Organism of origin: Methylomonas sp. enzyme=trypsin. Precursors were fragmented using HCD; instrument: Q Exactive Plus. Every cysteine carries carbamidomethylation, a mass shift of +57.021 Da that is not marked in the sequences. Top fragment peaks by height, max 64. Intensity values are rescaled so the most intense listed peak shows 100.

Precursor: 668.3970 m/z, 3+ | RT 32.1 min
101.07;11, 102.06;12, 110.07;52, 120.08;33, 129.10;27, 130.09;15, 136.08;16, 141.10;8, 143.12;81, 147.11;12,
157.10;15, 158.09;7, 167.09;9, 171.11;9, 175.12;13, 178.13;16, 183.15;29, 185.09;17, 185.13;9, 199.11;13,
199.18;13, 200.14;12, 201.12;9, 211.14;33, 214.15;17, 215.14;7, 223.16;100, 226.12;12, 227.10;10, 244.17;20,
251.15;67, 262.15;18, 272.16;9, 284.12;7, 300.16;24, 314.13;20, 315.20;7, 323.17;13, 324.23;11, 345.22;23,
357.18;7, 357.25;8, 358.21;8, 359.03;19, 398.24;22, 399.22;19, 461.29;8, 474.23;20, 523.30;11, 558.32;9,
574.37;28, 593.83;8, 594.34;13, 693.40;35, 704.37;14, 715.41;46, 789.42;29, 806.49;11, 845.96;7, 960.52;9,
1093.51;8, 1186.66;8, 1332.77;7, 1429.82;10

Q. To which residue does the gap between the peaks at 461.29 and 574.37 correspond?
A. That is a gap of 113.08, so it matches leucine or isoleucine (L/I) (residue mass 113.08).

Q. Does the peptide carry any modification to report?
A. No, there is none to report.

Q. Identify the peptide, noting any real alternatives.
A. HIPILPPQTSLIVAHAAPK
Confidence in the match: near certain

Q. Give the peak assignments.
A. 101.07 immonium Q, 110.07 immonium H, 129.10 y1-H2O, 130.09 y1-NH3, 147.11 y1, 223.16 a2, 244.17 y2, 251.15 b2, 262.15 y5^2, 315.20 y3, 323.17 int. PPQ, 324.23 int. IPI, 461.29 b4, 523.30 y5, 574.37 b5, 594.34 y6, 693.40 y7, 715.41 y14^2, 806.49 y8, 1332.77 y13, 1429.82 y14

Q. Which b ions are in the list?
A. b2, b4 and b5.

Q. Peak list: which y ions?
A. y1, y2, y3, y5, y6, y7, y8, y13 and y14.